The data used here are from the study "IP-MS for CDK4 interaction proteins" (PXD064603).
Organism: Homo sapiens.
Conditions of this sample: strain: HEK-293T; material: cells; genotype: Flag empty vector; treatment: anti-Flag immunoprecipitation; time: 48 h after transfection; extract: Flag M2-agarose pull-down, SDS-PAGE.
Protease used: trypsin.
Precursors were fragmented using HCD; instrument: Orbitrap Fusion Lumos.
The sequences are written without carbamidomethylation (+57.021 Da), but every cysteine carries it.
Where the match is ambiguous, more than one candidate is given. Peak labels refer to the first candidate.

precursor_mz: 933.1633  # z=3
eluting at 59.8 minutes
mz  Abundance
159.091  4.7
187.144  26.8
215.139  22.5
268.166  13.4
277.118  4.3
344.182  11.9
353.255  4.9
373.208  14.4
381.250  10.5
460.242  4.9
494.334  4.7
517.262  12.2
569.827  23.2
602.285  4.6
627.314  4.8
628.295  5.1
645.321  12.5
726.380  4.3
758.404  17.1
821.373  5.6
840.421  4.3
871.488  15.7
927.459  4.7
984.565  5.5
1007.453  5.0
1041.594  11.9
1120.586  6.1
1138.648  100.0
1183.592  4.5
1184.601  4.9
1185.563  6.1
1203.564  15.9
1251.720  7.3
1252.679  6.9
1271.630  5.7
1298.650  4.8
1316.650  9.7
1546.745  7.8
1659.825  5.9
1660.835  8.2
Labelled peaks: 159.091 (W immonium), 187.144 (a2+), 215.139 (b2+), 268.166 (int LPG), 277.118 (int FE), 344.182 (b3+), 373.208 (y3+), 381.250 (int LPGL), 460.242 (y4+), 494.334 (int PGLLI), 517.262 (y5+), 569.827 (y11++), 627.314 (y6-H2O+), 628.295 (y6-NH3+), 645.321 (y6+), 726.380 (b6+), 758.404 (y7+), 871.488 (y8+), 984.565 (y9+), 1041.594 (y10+), 1120.586 (y20-H2O++), 1138.648 (y11+), 1183.592 (b10+), 1184.601 (b10+ iso1), 1251.720 (y12+), 1546.745 (b13+), 1659.825 (b14+), 1660.835 (b14+ iso1)
Top hit: TLEPVWKEEASFELPGLLIQGSPEK
Conf.: 99%
PTMs: none | Chemical formula: C129H201N29O40 | Explained intensity: 83% | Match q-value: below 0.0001 | Source protein: Rab11 family-interacting protein 2 (RAB11FIP2, Q7L804) | Protein positions: 55-79 | Order not shown by the fragments: T1-L2, P4-W6, K7-A10, S11-E13, P23-K25